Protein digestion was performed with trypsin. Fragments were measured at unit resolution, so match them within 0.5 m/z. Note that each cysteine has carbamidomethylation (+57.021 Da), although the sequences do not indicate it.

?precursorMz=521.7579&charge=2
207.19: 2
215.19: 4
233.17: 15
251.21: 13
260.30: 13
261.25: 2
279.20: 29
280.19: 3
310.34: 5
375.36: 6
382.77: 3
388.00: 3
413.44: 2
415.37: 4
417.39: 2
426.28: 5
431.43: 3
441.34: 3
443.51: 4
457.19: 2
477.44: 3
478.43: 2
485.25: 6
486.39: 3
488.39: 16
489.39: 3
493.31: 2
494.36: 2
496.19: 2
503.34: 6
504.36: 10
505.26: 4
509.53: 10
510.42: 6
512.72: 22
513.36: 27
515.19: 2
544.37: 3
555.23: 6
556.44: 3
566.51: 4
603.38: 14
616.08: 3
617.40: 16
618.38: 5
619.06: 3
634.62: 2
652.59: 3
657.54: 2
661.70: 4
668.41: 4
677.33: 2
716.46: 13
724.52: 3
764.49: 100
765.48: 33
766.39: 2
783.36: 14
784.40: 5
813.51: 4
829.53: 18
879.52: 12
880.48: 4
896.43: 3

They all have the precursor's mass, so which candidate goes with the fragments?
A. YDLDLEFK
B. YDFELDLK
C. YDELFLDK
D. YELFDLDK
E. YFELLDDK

B
Series b and y, matched ions: 5 for A, 13 for B, 8 for C, 4 for D and 3 for E.

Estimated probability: 99%
Marked peaks: 251.21 (a2); 260.30 (y2); 279.20 (b2); 375.36 (y3); 426.28 (b3); 488.39 (y4); 489.39 (y4 M+1); 512.72 (prec-H2O(2+)); 555.23 (b4); 617.40 (y5); 618.38 (y5 M+1); 668.41 (b5); 764.49 (y6); 765.48 (y6 M+1); 783.36 (b6); 784.40 (b6 M+1); 879.52 (y7); 880.48 (y7 M+1); 896.43 (b7)